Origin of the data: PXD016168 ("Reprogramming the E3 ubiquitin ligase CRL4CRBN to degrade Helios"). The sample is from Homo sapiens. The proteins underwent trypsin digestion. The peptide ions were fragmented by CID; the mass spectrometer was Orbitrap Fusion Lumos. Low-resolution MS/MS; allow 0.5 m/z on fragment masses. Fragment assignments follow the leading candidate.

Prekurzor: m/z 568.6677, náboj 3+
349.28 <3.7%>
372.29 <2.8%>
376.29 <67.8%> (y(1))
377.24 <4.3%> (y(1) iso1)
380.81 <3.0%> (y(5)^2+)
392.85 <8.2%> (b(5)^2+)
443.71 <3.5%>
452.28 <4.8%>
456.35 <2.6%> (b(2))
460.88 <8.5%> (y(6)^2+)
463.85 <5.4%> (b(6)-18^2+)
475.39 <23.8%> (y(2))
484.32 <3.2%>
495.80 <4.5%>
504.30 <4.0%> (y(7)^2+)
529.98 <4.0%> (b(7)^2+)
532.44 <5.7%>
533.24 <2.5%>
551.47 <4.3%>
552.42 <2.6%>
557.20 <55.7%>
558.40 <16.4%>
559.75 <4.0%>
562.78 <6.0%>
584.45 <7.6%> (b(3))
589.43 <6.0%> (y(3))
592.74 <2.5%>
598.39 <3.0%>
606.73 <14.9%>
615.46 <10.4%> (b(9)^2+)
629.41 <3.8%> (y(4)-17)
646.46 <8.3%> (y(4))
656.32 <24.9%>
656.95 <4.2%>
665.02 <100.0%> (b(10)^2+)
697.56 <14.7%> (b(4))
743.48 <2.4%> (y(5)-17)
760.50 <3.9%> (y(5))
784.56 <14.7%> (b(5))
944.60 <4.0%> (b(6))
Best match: [TMT6plex]-LLQLSC[Carbamidomethyl]NGNVK[TMT6plex]
Estimated probability: 0.99
Modified residues: a TMT 6/10/11-plex tag on the N-terminus, carbamidomethylation on C6 and a TMT 6/10/11-plex tag on K11
Precursor mass error: +0.4 ppm
Bond coverage: 9 of 10
Species: Homo sapiens
Precursor neutral mass: 1702.981 Da
Residues whose order the peaks leave open: L1-L2